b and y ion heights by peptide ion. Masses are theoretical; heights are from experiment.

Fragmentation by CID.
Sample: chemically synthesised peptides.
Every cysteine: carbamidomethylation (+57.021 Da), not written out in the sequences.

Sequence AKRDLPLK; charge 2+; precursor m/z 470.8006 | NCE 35
* 147.1128; 7 y1+
* 200.1394; 48 b2+
* 260.1969; 4 y2+
* 341.2057; 5 b6++
* 357.2496; 57 y3+
* 397.7478; 5 b7++
* 435.2820; 19 y7++
* 584.3515; 100 b5+
* 585.3607; 27 y5+
* 681.4042; 5 b6+
* 741.4617; 68 y6+
* 794.4883; 20 b7+

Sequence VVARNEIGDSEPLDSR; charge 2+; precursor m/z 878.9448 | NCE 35
* 262.1510; 20 y2+
* 377.1779; 2 y3+
* 426.2823; 3 b4+
* 540.3253; 2 b5+
* 544.7646; 1 y10++
* 587.3148; 33 y5+
* 634.3175; 1 b12++
* 669.3679; 12 b6+
* 716.3574; 3 y6+
* 744.3578; 2 y13++
* 748.3730; 7 b14++
* 779.8764; 2 y14++
* 782.4519; 5 b7+
* 791.8890; 2 b15++
* 803.3893; 90 y7+
* 829.4106; 2 y15++
* 839.4734; 5 b8+
* 918.4163; 3 y8+
* 954.5003; 100 b9+
* 975.4378; 7 y9+
* 1041.5323; 3 b10+
* 1088.5219; 14 y10+
* 1170.5750; 36 b11+
* 1217.5645; 3 y11+
* 1331.6074; 6 y12+
* 1380.7118; 4 b13+
* 1495.7388; 90 b14+
* 1582.7708; 2 b15+

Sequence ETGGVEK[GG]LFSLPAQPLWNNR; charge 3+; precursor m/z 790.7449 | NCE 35
* 289.1619; 2 y2+
* 400.2141; 12 y6++
* 403.2048; 10 y3+
* 444.2089; 5 b5+
* 464.7404; 4 b8++
* 538.2745; 2 b9++
* 548.2883; 82 y9++
* 573.2515; 4 b6+
* 581.7906; 2 b10++
* 589.2841; 14 y4+
* 604.8304; 24 y10++
* 638.3326; 17 b11++
* 648.3464; 7 y11++
* 686.8590; 4 b12++
* 702.3682; 6 y5+
* 721.8806; 10 y12++
* 722.3776; 12 b13++
* 778.4226; 4 y13++
* 799.4210; 100 y6+
* 815.3893; 4 b7+
* 834.9332; 2 b15++
* 891.4753; 4 b16++
* 899.4916; 8 y14++
* 927.4796; 16 y7+
* 928.4734; 13 b8+
* 964.0129; 11 y15++
* 984.5149; 6 b17++
* 998.5167; 7 y8+
* 1013.5471; 3 y16++
* 1041.5364; 3 b18++
* 1070.5685; 13 y18++
* 1075.5419; 9 b9+
* 1095.5695; 72 y9+
* 1098.5579; 2 b19++
* 1162.5739; 7 b10+
* 1208.6534; 1 y10+
* 1275.6580; 28 b11+
* 1295.6855; 1 y11+
* 1443.7478; 1 b13+
* 1571.8064; 3 b14+

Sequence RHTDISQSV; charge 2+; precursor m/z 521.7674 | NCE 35
* 205.1183; 15 y2+
* 294.1673; 11 b2+
* 312.1666; 4 b5++
* 333.1768; 4 y3+
* 355.6826; 5 b6++
* 395.2150; 5 b3+
* 420.2089; 41 y4+
* 463.2279; 100 b8++
* 510.2419; 9 b4+
* 533.2930; 2 y5+
* 623.3260; 44 b5+
* 648.3199; 2 y6+
* 710.3580; 16 b6+
* 749.3676; 4 y7+
* 838.4166; 37 b7+
* 925.4486; 2 b8+

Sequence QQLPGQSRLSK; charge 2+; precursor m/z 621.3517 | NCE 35
* 370.2085; 20 b3+
* 436.7511; 30 y8++
* 493.2931; 20 y9++
* 548.2989; 30 b10++
* 557.3224; 10 y10++
* 590.3621; 50 y5+
* 872.4948; 100 y8+
* 985.5789; 20 y9+

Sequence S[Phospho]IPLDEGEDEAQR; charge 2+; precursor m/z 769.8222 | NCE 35
* 303.1775; 1 y2+
* 374.2146; 2 y3+
* 503.2572; 1 y4+
* 618.2842; 3 y5+
* 629.7809; 100 y11++
* 747.3268; 2 y6+
* 804.3483; 5 y7+
* 933.3908; 2 y8+
* 1048.4177; 3 y9+
* 1258.5546; 2 y11+

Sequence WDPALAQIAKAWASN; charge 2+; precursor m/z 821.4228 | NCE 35
* 291.1299; 11 y3+
* 302.1135; 2 b2+
* 374.1928; 3 y7++
* 470.2034; 2 b4+
* 477.2092; 12 y4+
* 530.2827; 3 y10++
* 548.2463; 10 y5+
* 583.2875; 36 b5+
* 586.8248; 1 y11++
* 622.3433; 2 y12++
* 654.3246; 34 b6+
* 670.8697; 100 y13++
* 676.3413; 79 y6+
* 711.8801; 74 b13++
* 728.3832; 7 y14++
* 747.3784; 39 y7+
* 755.3961; 63 b14++
* 782.3832; 30 b7+
* 860.4625; 16 y8+
* 895.4672; 38 b8+
* 966.5043; 37 b9+
* 988.5211; 23 y9+
* 1059.5582; 32 y10+
* 1094.5994; 27 b10+
* 1165.6365; 53 b11+
* 1172.6422; 7 y11+
* 1243.6793; 2 y12+
* 1340.7321; 6 y13+
* 1351.7157; 69 b12+
* 1422.7528; 11 b13+
* 1455.7590; 1 y14+

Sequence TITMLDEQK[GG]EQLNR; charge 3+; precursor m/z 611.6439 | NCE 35
* 215.1390; 6 b2+
* 289.1619; 2 y2+
* 316.1867; 2 b3+
* 402.2459; 3 y3+
* 447.2272; 2 b4+
* 451.2462; 3 y6++
* 515.2755; 2 y7++
* 530.3045; 3 y4+
* 560.3112; 2 b5+
* 579.7968; 6 y8++
* 587.7922; 4 b9++
* 637.3102; 6 y9++
* 659.3471; 6 y5+
* 675.3382; 2 b6+
* 693.8522; 15 y10++
* 716.3428; 2 b11++
* 759.3725; 8 y11++
* 804.3808; 4 b7+
* 809.8963; 100 y12++
* 866.4384; 1 y13++

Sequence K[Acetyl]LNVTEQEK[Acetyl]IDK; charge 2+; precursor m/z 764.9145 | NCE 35
* 262.1397; 9 y2+
* 284.1969; 18 b2+
* 375.2238; 10 y3+
* 398.2398; 22 b3+
* 497.3082; 31 b4+
* 545.3293; 13 y4+
* 598.3559; 8 b5+
* 623.3197; 2 y10++
* 634.3483; 1 b10++
* 674.3719; 12 y5+
* 691.8618; 2 b11++
* 727.3985; 7 b6+
* 802.4305; 17 y6+
* 855.4570; 5 b7+
* 931.4731; 31 y7+
* 984.4996; 7 b8+
* 1032.5208; 100 y8+
* 1131.5892; 26 y9+
* 1154.6052; 12 b9+
* 1245.6321; 70 y10+
* 1267.6892; 18 b10+
* 1358.7162; 3 y11+
* 1382.7162; 9 b11+

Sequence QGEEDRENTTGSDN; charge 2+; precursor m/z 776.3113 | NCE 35
* 248.0877; 19 y2+
* 315.1299; 3 b3+
* 335.1198; 13 y3+
* 392.1412; 29 y4+
* 422.6752; 2 b7++
* 444.1725; 15 b4+
* 493.1889; 73 y5+
* 554.7287; 23 y10++
* 559.1995; 11 b5+
* 594.2366; 43 y6+
* 609.2551; 2 b11++
* 619.2500; 4 y11++
* 652.7711; 9 b12++
* 683.7713; 3 y12++
* 708.2795; 15 y7+
* 710.2845; 100 b13++
* 712.2820; 18 y13++
* 715.3005; 32 b6+
* 837.3221; 5 y8+
* 844.3431; 11 b7+
* 958.3861; 16 b8+
* 993.4232; 18 y9+
* 1059.4337; 52 b9+
* 1108.4502; 9 y10+
* 1160.4814; 38 b10+
* 1217.5029; 8 b11+
* 1237.4927; 9 y11+
* 1304.5349; 9 b12+
* 1366.5353; 3 y12+

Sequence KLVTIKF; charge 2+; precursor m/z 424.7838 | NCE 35
* 166.0863; 55 y1+
* 242.1863; 23 b2+
* 254.6601; 1 y4++
* 294.1812; 36 y2+
* 304.1943; 2 y5++
* 341.2547; 22 b3+
* 342.2444; 17 b6++
* 407.2653; 76 y3+
* 442.3024; 13 b4+
* 508.3130; 36 y4+
* 555.3865; 100 b5+
* 607.3813; 94 y5+
* 683.4814; 79 b6+
* 720.4655; 99 y6+

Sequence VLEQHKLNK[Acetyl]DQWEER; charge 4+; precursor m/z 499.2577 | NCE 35
* 175.1190; 4 y1+
* 213.1598; 10 b2+
* 217.1057; 2 y3++
* 304.1616; 43 y2+
* 310.1454; 20 y4++
* 342.2024; 1 b3+
* 374.1747; 3 y5++
* 378.2206; 2 b9+++
* 416.5629; 38 b10+++
* 424.7531; 2 b7++
* 433.2041; 100 y3+
* 459.2491; 82 b11+++
* 470.2609; 2 b4+
* 481.7745; 6 b8++
* 521.2756; 91 b12+++
* 551.6095; 1 y12+++
* 564.2898; 24 b13+++
* 566.8273; 5 b9++
* 573.7623; 4 y8++
* 594.6237; 42 y13+++
* 607.3198; 3 b5+
* 619.2834; 53 y4+
* 624.3408; 36 b10++
* 630.3044; 2 y9++
* 632.3184; 37 y14+++
* 688.3701; 49 b11++
* 747.3420; 5 y5+
* 781.4097; 25 b12++
* 845.9310; 2 b13++

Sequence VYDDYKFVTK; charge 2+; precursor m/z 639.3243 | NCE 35
* 248.1605; 12 y2+
* 263.1390; 17 b2+
* 311.6998; 1 y5++
* 347.2289; 5 y3+
* 378.1660; 9 b3+
* 392.6792; 3 b6++
* 393.2314; 7 y6++
* 450.7449; 8 y7++
* 466.2134; 2 b7++
* 493.1929; 15 b4+
* 494.2973; 21 y4+
* 508.2584; 55 y8++
* 566.2715; 7 b9++
* 589.7900; 100 y9++
* 622.3923; 50 y5+
* 656.2562; 9 b5+
* 784.3512; 3 b6+
* 785.4556; 33 y6+
* 900.4825; 18 y7+
* 931.4196; 7 b7+
* 1015.5095; 86 y8+
* 1030.4880; 19 b8+
* 1131.5356; 18 b9+
* 1178.5729; 7 y9+